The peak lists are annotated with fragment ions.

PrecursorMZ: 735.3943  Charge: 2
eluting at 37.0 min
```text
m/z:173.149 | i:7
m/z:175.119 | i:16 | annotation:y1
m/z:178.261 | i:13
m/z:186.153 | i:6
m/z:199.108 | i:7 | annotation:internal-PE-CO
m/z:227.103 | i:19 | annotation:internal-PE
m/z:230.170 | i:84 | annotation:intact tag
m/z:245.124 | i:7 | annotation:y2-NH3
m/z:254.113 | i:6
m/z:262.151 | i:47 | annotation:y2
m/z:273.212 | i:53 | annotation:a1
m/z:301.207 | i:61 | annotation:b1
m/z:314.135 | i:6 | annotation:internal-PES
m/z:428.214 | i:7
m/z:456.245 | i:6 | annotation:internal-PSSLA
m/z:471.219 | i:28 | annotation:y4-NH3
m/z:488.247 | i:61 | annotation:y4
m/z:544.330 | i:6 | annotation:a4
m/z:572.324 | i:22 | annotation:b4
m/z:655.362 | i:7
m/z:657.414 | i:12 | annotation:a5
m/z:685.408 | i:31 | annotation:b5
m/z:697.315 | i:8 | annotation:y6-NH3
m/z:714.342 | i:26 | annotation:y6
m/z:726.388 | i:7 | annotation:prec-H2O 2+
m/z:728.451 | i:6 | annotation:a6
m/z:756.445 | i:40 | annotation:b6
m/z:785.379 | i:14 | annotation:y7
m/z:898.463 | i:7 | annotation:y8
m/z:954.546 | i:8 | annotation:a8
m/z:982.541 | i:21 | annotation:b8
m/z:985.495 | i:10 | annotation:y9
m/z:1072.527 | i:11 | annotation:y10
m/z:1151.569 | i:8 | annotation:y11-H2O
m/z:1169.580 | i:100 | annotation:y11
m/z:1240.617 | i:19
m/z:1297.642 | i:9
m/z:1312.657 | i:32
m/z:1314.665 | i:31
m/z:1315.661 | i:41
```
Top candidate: (tmt)-APSSLAPEPESR (confidence 99%)
Modifications: a TMT 6/10/11-plex tag on the N-terminus
Elemental formula: C60[13C]4H105N16[15N]O22
Monoisotopic mass: 1468.7725 Da
Mass error: +1.1 ppm
Explained intensity: 80%
Bond coverage: 9 of 11
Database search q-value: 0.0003

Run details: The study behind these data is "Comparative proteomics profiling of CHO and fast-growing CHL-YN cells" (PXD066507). Origin (species): Cricetulus griseus. Protease for the digest: trypsin. The instrument was Orbitrap Fusion Lumos, and the fragmentation method was HCD.